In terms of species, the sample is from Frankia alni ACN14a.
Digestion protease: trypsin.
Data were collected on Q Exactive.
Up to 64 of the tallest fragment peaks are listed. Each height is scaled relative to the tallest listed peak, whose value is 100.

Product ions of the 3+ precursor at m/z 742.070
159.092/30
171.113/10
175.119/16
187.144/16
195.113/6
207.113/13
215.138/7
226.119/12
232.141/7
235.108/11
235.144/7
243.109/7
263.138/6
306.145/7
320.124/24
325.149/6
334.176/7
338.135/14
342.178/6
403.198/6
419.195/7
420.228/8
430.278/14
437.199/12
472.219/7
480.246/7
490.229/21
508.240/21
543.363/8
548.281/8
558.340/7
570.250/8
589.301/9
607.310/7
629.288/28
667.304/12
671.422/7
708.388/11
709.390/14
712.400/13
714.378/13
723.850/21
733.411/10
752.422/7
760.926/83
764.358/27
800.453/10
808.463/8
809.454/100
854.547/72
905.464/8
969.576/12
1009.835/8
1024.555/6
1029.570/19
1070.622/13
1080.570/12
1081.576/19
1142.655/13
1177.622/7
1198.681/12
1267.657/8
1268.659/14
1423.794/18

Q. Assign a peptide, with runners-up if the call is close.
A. SSYVAVPPPQQTDPTLLVVGR
Confidence: 0.99
Other possibilities: none found

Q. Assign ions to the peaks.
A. 171.113 int. VA | 175.119 y1 | 187.144 int. TL-CO | 195.113 int. PP | 215.138 int. TL | 226.119 int. PQ | 232.141 y2 | 235.144 int. YV-CO | 263.138 int. YV | 320.124 b3-H2O | 334.176 int. YVA | 338.135 b3 | 419.195 b4-H2O | 420.228 int. PPPQ | 430.278 y4 | 437.199 b4 | 480.246 a5 | 490.229 b5-H2O | 508.240 b5 | 543.363 y5 | 548.281 int. PPPQQ | 570.250 int. PQQTD | 589.301 b6-H2O | 607.310 b6 | 667.304 int. PPQQTD | 712.400 y13^2+ | 760.926 y14^2+ | 800.453 y15-H2O^2+ | 809.454 y15^2+ | 854.547 y8 | 969.576 y9 | 1070.622 y10 | 1198.681 y11 | 1423.794 y13

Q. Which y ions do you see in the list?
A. y1, y2, y4, y5, y8, y9, y10, y11, y13, y14 and y15.